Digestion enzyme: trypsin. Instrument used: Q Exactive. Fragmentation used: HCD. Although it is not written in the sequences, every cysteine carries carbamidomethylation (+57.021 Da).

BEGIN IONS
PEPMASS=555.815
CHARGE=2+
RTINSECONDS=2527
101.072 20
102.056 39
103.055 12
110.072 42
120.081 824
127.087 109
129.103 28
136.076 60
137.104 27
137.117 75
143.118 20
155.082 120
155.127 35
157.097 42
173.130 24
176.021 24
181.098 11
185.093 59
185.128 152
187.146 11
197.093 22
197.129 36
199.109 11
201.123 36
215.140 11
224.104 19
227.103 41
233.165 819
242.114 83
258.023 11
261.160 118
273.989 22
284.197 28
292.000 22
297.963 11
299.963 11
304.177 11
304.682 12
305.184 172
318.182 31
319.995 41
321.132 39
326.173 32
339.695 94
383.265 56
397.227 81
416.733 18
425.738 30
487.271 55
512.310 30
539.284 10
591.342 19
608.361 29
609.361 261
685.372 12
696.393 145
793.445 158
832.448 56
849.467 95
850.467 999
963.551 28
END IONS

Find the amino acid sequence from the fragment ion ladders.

The 2+ precursor at m/z 555.815 corresponds to a neutral mass of 1109.615 Da.

The y ions, taken from the C-terminus, build up from water plus a proton (19.018):
y1 185.128: +166.110 = R(+10.01)
y2 284.197: +99.069 = V
y3 383.265: +99.068 = V
y4 512.310: +129.045 = E
y5 609.361: +97.051 = P
y6 696.393: +87.032 = S
y7 793.445: +97.052 = P
y8 850.467: +57.022 = G
y9 963.551: +113.084 = L/I
Gap from the last y ion to MH+: 147.07 = F

Reading from the N-terminal end, the b series starts at a proton (1.007):
b2 261.160: +260.153 = a gap consistent with F + L/I
b3 318.182: +57.022 = G

Result: FIGPSPEVVR(+10), 1109.611 Da (calculated). The mass differences alone cannot distinguish L from I.

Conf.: 0.99
Ions assigned:
* 850.467 = y(8)+
* 120.081 = imm(F)
* 233.165 = a(2)+
* 609.361 = y(5)+
* 305.184 = y(5)++
* 793.445 = y(7)+
* 185.128 = y(1)+
* 696.393 = y(6)+
* 155.082 = int. GP
* 261.160 = b(2)+
* 127.087 = int. GP-CO
* 339.695 = y(6)-H2O++
* 242.114 = int. GPS
* 397.227 = y(7)++
* 185.093 = int. PS
* 383.265 = y(3)+
* 157.097 = int. PS-CO
* 227.103 = int. PE
* 102.056 = imm(E)
* 326.173 = int. PEV
* 318.182 = b(3)+
* 512.310 = y(4)+
* 425.738 = y(8)++
* 284.197 = y(2)+
* 963.551 = y(9)+
* 224.104 = int. GPS-H2O
* 416.733 = y(8)-H2O++
* 199.109 = int. PE-CO